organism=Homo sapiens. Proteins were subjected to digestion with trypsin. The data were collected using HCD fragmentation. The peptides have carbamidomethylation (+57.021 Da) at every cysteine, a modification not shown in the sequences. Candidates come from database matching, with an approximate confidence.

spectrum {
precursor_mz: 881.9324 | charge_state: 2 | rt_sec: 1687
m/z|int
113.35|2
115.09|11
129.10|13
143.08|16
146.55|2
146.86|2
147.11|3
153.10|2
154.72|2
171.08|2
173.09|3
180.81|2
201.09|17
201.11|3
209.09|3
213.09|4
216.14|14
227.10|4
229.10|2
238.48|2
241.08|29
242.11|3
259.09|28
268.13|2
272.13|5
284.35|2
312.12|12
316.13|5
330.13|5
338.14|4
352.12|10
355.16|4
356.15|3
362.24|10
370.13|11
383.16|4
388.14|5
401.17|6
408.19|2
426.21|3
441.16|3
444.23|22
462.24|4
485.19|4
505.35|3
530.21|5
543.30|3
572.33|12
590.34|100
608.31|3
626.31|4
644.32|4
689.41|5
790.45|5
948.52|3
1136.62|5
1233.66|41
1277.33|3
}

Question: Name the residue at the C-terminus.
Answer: The residue is lysine (K).

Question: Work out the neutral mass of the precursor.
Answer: The calculation (m/z − 1.00728) × 2 returns 1761.850 Da.

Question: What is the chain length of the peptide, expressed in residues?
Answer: 17 residues in total.

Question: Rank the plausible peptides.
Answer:
* AAEEEPSTSATVPMSKK (almost certain, 99%)

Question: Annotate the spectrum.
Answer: 147.11: y1 +K, 362.24: y3 +SK, 590.34: y5 +PM, 689.41: y6 +V, 790.45: y7 +T, 948.52: y9 +SA, 1136.62: y11 +ST, 1233.66: y12 +P, 143.08: b2 +AA, 272.13: b3 +E, 401.17: b4 +E, 530.21: b5 +E, 129.10: y1-H2O, 572.33: y5-H2O, 383.16: b4-H2O, 115.09: a2, 173.09: int(AT), 201.09: int(AE), 201.11: int(PM-CO), 209.09: int(EP-H2O), 216.14: int(SK), 227.10: int(EP), 229.10: int(PM), 241.08: int(EE-H2O), 259.09: int(EE), 312.12: int(AEE-H2O), 316.13: int(PMS), 330.13: int(AEE), 338.14: int(EEP-H2O), 356.15: int(EEP), 370.13: int(EEE-H2O), 388.14: int(EEE), 444.23: int(PMSK), 485.19: int(EEEP)

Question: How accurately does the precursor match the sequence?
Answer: A theoretical m/z of 881.9300 puts the error at +2.7 ppm.

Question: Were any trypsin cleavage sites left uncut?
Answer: The sequence shows 1: after K16.

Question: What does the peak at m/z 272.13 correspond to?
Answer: The ion b3 accounts for m/z 272.13: the first 3 residues (AAE), charge 1+.

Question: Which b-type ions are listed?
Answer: b2, b3, b4 and b5.